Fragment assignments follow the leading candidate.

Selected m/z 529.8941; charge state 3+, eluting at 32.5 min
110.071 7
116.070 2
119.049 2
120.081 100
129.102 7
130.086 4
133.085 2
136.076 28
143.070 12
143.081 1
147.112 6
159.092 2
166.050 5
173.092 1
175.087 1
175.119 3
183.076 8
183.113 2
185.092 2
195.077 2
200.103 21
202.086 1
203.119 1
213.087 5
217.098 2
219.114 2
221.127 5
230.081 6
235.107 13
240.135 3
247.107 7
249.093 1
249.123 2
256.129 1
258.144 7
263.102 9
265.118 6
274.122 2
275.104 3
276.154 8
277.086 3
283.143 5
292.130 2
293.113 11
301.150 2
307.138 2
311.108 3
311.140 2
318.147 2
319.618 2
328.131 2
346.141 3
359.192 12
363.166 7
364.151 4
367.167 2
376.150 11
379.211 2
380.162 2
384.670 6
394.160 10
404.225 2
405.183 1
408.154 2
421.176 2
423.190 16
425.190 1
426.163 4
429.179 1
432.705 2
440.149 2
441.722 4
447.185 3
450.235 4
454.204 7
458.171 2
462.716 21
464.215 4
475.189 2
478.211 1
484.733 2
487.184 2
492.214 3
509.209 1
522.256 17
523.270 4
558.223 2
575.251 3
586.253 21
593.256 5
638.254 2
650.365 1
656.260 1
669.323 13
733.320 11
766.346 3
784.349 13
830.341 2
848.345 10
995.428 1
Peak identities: 147.11 y1; 276.15 y2; 423.19 y3; 586.25 y4; 733.32 y5; 367.17 y5 2+; 848.35 y6; 200.10 b2; 363.17 b3; 593.26 b5; 129.10 y1-H2O; 130.09 y1-NH3; 258.14 y2-H2O; 359.19 y3-CH4SO; 405.18 y3-H2O; 522.26 y4-CH4SO; 669.32 y5-CH4SO; 784.35 y6-CH4SO; 830.34 y6-H2O; 183.08 b2-NH3; 346.14 b3-NH3; 575.25 b5-H2O; 221.13 int. TF-CO; 235.11 int. FD-CO; 249.12 int. TF; 263.10 int. FD; 265.12 int. YE-CO; 275.10 int. YE-H2O; 277.09 int. M[Oxidation]E; 283.14 int. FY-CO; 292.13 int. QY; 293.11 int. YE; 311.11 int. YM[Oxidation]; 311.14 int. FY; 364.15 int. TFD; 376.15 int. YET-H2O; 394.16 int. YET; 426.16 int. DFY; 440.15 int. YM[Oxidation]E; 458.17 int. FYM[Oxidation]; 120.08 immonium F; 136.08 immonium Y
Top candidate: AQYETFDFYM[Oxidation]EK
Match probability: 99%
Modifications: oxidation on M10; Formula: C73H98N14O24S; Precursor mass error: +0.4 ppm; Intensity explained: 71%; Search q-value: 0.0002; Stretches of unproven order: A1-Q2, E4-T5

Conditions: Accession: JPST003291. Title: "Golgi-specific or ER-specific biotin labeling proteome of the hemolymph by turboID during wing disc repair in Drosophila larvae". Derived from Drosophila melanogaster. The study asks which fat body-derived humoral proteins, secreted through the Golgi, support wing imaginal disc repair in Drosophila larvae. Golgi-targeted (Mgat2-V5-TurboID), ER-targeted (BirA*G3-ER) or cytosolic (V5-TurboID) biotin ligases were expressed in the fat body. Biotinylated hemolymph proteins were profiled at 0 h and 6 h after genetic wing disc ablation, or without ablation, in three biological replicates. Conditions of this sample: material: larval hemolymph; genotype: fat body Mgat2-V5-TurboID (Golgi-targeted); treatment: wing disc ablation. Proteins were cut into peptides with trypsin. Run on Q Exactive, fragmented with HCD.